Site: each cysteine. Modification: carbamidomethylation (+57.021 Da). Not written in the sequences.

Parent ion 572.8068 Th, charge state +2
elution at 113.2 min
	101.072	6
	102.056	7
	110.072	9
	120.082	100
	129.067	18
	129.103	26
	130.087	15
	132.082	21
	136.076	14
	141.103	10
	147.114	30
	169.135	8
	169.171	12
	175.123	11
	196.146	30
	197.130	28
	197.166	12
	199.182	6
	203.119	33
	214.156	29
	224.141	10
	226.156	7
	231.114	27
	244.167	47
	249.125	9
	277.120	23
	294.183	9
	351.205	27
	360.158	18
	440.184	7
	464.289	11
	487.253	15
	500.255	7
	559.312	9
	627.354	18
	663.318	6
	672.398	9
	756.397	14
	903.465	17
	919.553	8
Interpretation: QIFEYIGFK (confidence 99%)
Chemical formula: C57H81N11O14; Error: +2.3 ppm; Matched intensity: 53%; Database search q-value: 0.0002; From protein: Aspartate aminotransferase (AAT21, Q59N40); Position in protein: 139-147; Protein's organism: Candida albicans; Observed mass: 1143.599 Da
Annotation:
	101.072	6 (a1)
	102.056	7 (imm. E)
	110.072	9 (unassigned)
	120.082	100 (imm. F)
	129.067	18 (unassigned)
	129.103	26 (y1-18)
	130.087	15 (y1-17)
	132.082	21 (unassigned)
	136.076	14 (imm. Y)
	141.103	10 (unassigned)
	147.114	30 (y1)
	169.135	8 (unassigned)
	169.171	12 (unassigned)
	175.123	11 (unassigned)
	196.146	30 (unassigned)
	197.130	28 (unassigned)
	197.166	12 (unassigned)
	199.182	6 (unassigned)
	203.119	33 (unassigned)
	214.156	29 (a2)
	224.141	10 (b2-18)
	226.156	7 (unassigned)
	231.114	27 (unassigned)
	244.167	47 (unassigned)
	249.125	9 (int(FE-28))
	277.120	23 (int(FE))
	294.183	9 (y2)
	351.205	27 (y3)
	360.158	18 (unassigned)
	440.184	7 (int(FEY))
	464.289	11 (y4)
	487.253	15 (unassigned)
	500.255	7 (b4-18)
	559.312	9 (unassigned)
	627.354	18 (y5)
	663.318	6 (b5-18)
	672.398	9 (unassigned)
	756.397	14 (y6)
	903.465	17 (y7)
	919.553	8 (unassigned)

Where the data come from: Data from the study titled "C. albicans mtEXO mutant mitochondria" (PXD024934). The sample is from Candida albicans. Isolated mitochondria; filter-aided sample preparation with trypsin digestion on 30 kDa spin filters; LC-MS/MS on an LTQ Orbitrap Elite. Recorded for this sample: material: isolated mitochondria; extract: FASP trypsin digest. For digestion, trypsin was used. The instrument was LTQ Orbitrap Elite, and the fragmentation method was HCD.